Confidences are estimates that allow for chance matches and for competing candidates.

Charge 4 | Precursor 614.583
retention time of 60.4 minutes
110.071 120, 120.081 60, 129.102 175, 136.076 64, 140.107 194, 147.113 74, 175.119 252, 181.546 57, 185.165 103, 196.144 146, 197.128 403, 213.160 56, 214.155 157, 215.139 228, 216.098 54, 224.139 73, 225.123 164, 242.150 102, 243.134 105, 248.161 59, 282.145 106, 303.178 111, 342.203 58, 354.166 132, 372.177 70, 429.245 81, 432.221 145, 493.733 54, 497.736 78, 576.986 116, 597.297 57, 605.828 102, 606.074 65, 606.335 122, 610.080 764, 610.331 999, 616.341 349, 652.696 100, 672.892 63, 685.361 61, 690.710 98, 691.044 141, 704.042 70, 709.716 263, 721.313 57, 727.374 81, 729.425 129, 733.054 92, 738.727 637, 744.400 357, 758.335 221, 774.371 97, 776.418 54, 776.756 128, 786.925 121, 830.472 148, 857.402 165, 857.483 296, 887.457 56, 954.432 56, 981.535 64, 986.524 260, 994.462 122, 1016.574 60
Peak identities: 610.331 -> precursor-17^4+; 610.080 -> precursor-18^4+; 738.727 -> y19^3+; 197.128 -> PV internal; 709.716 -> y18^3+; 175.119 -> y1; 758.335 -> y6; 857.402 -> y7; 225.123 -> b2-17; 214.155 -> a2; 691.044 -> y17^3+ 13C; 776.756 -> y20^3+ 13C; 994.462 -> y8; 786.925 -> y13^2+; 110.071 -> immonium H; 576.986 -> y14^3+; 242.150 -> b2; 652.696 -> y16^3+; 690.710 -> y17^3+; 727.374 -> b7; 497.736 -> y8^2+; 224.139 -> b2-18; 672.892 -> b12-18^2+; 776.418 -> y20^3+
Leading candidate: QLSGNNIRPVVK(+56.03)VHVC(+57.02)GQTHR
P(correct): 0.85
Modifications: propionylation on K12 and carbamidomethylation on C16
Calculated monoisotopic mass: 2454.3026 Da
Intensity explained: 54%
Bond coverage: 11 of 20
Taxon: Homo sapiens
Measured neutral mass: 2454.303 Da

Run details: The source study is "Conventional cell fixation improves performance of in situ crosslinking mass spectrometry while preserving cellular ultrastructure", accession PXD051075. Organisms in this study: Escherichia coli and Homo sapiens. The digesting enzyme was trypsin. Spectra were acquired by HCD fragmentation; the instrument was Orbitrap Eclipse.